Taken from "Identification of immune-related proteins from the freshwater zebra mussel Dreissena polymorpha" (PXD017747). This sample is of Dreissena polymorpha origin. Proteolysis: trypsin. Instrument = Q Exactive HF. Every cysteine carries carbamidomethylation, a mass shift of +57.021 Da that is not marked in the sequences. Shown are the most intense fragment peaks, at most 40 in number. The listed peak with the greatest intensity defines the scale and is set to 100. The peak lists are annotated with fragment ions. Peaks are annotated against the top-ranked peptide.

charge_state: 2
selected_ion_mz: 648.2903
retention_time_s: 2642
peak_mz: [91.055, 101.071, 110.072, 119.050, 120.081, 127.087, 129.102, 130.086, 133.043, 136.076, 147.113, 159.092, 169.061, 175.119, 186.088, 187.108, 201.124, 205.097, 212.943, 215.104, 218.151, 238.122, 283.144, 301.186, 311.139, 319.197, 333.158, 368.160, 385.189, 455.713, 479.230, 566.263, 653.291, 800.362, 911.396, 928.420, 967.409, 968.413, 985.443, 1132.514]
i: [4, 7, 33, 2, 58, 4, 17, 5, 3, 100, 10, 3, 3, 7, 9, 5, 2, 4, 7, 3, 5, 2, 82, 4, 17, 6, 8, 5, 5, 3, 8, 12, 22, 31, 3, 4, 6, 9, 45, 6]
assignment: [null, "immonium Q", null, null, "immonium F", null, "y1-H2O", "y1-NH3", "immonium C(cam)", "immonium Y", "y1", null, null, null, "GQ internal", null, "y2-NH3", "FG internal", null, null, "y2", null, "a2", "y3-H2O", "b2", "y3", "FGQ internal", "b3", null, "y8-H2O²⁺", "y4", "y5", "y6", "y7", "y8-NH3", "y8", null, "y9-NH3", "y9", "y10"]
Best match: YFGQFSSCTAK
Estimated probability: 99%
Mods: only the fixed ones
Calculated monoisotopic mass: 1294.5652 Da
Precursor mass error: +0.6 ppm
Explained intensity: 85%
Bond coverage: 10 of 10
Taxon: Dreissena polymorpha
Precursor neutral mass: 1294.566 Da